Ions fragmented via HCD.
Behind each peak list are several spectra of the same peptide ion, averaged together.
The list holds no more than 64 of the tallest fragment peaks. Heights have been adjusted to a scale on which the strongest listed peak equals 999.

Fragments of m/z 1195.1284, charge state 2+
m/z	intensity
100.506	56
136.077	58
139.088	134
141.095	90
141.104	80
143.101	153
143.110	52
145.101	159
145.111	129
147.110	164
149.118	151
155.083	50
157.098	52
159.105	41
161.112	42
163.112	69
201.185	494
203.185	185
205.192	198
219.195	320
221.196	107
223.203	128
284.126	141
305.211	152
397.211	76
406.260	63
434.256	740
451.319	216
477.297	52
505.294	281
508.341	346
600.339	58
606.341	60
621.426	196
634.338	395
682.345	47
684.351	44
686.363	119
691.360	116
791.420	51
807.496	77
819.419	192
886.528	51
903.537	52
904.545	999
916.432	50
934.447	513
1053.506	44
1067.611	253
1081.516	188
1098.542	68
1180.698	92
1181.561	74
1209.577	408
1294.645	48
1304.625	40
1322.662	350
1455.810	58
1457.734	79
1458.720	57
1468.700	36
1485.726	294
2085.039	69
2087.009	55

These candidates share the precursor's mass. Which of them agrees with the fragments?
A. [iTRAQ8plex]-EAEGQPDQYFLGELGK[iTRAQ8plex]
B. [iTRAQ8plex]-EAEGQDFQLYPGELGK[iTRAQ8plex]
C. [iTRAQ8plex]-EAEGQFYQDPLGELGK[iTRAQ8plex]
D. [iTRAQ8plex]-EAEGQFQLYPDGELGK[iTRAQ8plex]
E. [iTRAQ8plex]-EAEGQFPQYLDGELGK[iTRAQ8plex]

B

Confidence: 99%
Annotated peaks: 904.55 is y6, 434.26 is b1, 934.45 is b6, 1209.58 is b8, 634.34 is b3, 1322.66 is b9, 508.34 is y2, 1485.73 is b10, 505.29 is b2, 1067.61 is y7, 451.32 is y1, 621.43 is y3, 819.42 is b5, 1081.52 is b7, 305.21 is intact tag, 284.13 is int(PGE), 691.36 is b4, 1180.70 is y8, 1457.73 is a10, 807.50 is y5, 397.21 is int(PGEL), 406.26 is a1, 606.34 is a3, 136.08 is Y immonium, 1455.81 is y10, 1458.72 is a10 M+1, 477.30 is a2, 886.53 is y6-H2O, 791.42 is a5, 916.43 is b6-H2O, 155.08 is int(PG), 1468.70 is b10-NH3